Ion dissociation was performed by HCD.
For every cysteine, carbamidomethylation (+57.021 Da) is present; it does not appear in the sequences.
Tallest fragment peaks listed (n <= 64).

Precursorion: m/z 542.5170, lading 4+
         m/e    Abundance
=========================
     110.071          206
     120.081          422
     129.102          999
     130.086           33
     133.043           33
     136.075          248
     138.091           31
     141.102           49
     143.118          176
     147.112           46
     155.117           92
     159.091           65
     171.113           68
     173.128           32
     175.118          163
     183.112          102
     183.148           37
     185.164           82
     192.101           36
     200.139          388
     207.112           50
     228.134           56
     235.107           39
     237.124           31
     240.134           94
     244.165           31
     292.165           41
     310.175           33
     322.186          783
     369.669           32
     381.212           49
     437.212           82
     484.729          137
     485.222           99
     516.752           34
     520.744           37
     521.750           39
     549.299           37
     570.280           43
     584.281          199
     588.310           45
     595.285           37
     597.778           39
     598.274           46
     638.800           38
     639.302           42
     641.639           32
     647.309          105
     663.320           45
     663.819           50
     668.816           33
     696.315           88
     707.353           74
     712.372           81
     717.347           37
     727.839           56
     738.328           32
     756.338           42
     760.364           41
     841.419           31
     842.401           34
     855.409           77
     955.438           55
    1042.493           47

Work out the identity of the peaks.
175.118: y1 +R; 322.186: y2 +F; 437.212: y3 +D; 584.281: y4 +F; 712.372: y5 +K; 841.419: y6 +E; 1042.493: y8 +SN; 521.750: y8++; 595.285: y9++ +F; 638.800: y10++ +S; 696.315: y11++ +D; 760.364: y12++ +K; 647.309: y15+++ +KEY; 228.134: b2 +NI; 663.819: b11++; 200.139: a2; 207.112: int SF-CO; 235.107: int SF; 292.165: int YK; 549.299: int KEYK; 120.081: imm. F; 136.075: imm. Y; 639.302: y10++ iso1

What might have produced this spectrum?
  NIKEYKDSFSNEKFDFR [0.99]

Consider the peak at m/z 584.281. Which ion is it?
The peak at m/z 584.281 belongs to y4, i.e. the last 4 residues (FDFR), charge 1+.